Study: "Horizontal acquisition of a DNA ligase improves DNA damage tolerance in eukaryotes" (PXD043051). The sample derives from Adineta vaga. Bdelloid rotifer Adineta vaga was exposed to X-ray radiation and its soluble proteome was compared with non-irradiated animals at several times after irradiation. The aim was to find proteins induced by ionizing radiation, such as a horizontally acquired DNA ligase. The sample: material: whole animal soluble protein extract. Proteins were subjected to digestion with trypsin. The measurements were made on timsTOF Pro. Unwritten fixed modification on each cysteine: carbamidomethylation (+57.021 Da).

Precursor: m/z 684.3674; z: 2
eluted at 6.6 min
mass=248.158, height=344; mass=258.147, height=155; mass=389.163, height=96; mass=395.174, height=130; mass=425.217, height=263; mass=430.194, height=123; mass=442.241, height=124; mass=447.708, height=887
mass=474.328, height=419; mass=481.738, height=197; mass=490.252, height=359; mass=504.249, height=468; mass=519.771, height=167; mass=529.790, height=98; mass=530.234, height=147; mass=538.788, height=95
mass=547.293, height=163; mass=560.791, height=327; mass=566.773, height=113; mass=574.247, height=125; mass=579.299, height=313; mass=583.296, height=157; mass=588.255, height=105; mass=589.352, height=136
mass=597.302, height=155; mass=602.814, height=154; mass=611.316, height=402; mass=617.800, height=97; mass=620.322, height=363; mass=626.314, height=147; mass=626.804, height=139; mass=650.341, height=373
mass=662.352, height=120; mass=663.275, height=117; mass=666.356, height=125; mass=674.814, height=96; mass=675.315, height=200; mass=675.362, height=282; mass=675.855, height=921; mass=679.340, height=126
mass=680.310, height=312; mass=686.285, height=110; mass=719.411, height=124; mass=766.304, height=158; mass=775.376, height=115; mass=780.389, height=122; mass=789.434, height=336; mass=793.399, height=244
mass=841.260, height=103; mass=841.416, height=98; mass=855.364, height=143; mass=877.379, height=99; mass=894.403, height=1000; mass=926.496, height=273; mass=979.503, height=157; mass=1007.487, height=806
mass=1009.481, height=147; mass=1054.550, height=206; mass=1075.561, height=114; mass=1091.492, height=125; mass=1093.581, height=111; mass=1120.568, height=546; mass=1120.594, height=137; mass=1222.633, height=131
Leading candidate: KGQQHAEDIITK (0.99)
Theoretical neutral mass: 1366.7205 Da
Share of listed intensity explained: 60%
Measured neutral mass: 1366.720 Da
Stretches of unproven order: G2-Q3
Peaks accounted for:
mass=248.158, height=344 = y2; mass=258.147, height=155 = none; mass=389.163, height=96 = none; mass=395.174, height=130 = none; mass=425.217, height=263 = b4-NH3; mass=430.194, height=123 = none; mass=442.241, height=124 = b4; mass=447.708, height=887 = b8²⁺
mass=474.328, height=419 = y4; mass=481.738, height=197 = none; mass=490.252, height=359 = none; mass=504.249, height=468 = b9²⁺; mass=519.771, height=167 = none; mass=529.790, height=98 = none; mass=530.234, height=147 = none; mass=538.788, height=95 = none
mass=547.293, height=163 = none; mass=560.791, height=327 = b10²⁺; mass=566.773, height=113 = none; mass=574.247, height=125 = none; mass=579.299, height=313 = b5; mass=583.296, height=157 = y10-NH3²⁺; mass=588.255, height=105 = none; mass=589.352, height=136 = y5
mass=597.302, height=155 = none; mass=602.814, height=154 = none; mass=611.316, height=402 = b11²⁺; mass=617.800, height=97 = none; mass=620.322, height=363 = y11²⁺; mass=626.314, height=147 = none; mass=626.804, height=139 = none; mass=650.341, height=373 = b6
mass=662.352, height=120 = none; mass=663.275, height=117 = none; mass=666.356, height=125 = none; mass=674.814, height=96 = none; mass=675.315, height=200 = none; mass=675.362, height=282 = parent-H2O²⁺; mass=675.855, height=921 = parent-NH3²⁺; mass=679.340, height=126 = none
mass=680.310, height=312 = none; mass=686.285, height=110 = none; mass=719.411, height=124 = none; mass=766.304, height=158 = none; mass=775.376, height=115 = none; mass=780.389, height=122 = none; mass=789.434, height=336 = y7; mass=793.399, height=244 = none
mass=841.260, height=103 = none; mass=841.416, height=98 = none; mass=855.364, height=143 = none; mass=877.379, height=99 = b8-NH3; mass=894.403, height=1000 = b8; mass=926.496, height=273 = y8; mass=979.503, height=157 = none; mass=1007.487, height=806 = b9
mass=1009.481, height=147 = none; mass=1054.550, height=206 = y9; mass=1075.561, height=114 = none; mass=1091.492, height=125 = none; mass=1093.581, height=111 = none; mass=1120.568, height=546 = b10; mass=1120.594, height=137 = none; mass=1222.633, height=131 = none